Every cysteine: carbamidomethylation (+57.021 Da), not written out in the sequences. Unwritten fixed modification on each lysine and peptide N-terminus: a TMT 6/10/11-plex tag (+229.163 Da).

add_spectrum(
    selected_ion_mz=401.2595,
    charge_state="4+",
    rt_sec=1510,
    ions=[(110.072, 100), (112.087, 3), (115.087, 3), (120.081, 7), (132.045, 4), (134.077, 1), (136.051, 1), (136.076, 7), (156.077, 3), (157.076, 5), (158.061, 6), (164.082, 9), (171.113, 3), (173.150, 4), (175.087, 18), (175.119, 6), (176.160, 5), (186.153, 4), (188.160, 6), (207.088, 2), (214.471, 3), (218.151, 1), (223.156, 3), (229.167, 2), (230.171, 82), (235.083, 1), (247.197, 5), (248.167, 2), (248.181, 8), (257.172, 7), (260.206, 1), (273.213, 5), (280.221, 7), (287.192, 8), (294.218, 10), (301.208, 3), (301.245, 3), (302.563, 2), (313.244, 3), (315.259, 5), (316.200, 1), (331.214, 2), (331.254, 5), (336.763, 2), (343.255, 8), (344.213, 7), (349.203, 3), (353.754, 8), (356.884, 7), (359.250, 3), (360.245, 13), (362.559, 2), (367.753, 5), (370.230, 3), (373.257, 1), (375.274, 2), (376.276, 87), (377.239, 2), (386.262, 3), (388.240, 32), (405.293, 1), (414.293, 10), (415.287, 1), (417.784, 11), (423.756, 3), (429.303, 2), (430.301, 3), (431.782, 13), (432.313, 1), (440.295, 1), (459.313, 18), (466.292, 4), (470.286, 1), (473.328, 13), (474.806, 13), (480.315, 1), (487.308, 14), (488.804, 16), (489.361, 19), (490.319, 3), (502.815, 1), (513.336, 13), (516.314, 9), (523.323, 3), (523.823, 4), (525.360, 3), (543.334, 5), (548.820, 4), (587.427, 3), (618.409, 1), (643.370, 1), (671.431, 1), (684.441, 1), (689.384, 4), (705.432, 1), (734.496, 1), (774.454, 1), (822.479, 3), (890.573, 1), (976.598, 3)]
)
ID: KFQNHIK
Confidence: very strong, 99%
Mods: only the fixed ones; Molecular formula: C66[13C]12H127N16[15N]3O16; Monoisotopic mass: 1601.0022 Da; Error: +4.2 ppm; Explained intensity: 46%; Bond coverage: 6 of 6; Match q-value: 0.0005; Stretches of unproven order: none
Peak labels: 110.072 = H immonium; 120.081 = F immonium; 230.171 = intact tag; 294.218 = b1^2; 359.250 = y1-NH3; 367.753 = b2^2; 376.276 = y1; 431.782 = b3^2; 488.804 = b4^2; 489.361 = y2; 548.820 = b5-NH3^2; 587.427 = b1; 734.496 = b2; 976.598 = b4

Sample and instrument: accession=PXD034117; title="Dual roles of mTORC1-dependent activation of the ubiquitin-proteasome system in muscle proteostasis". Sample from Mus musculus. The sample: material: skeletal muscle. The digestion used trypsin. The spectra were recorded on Q Exactive HF.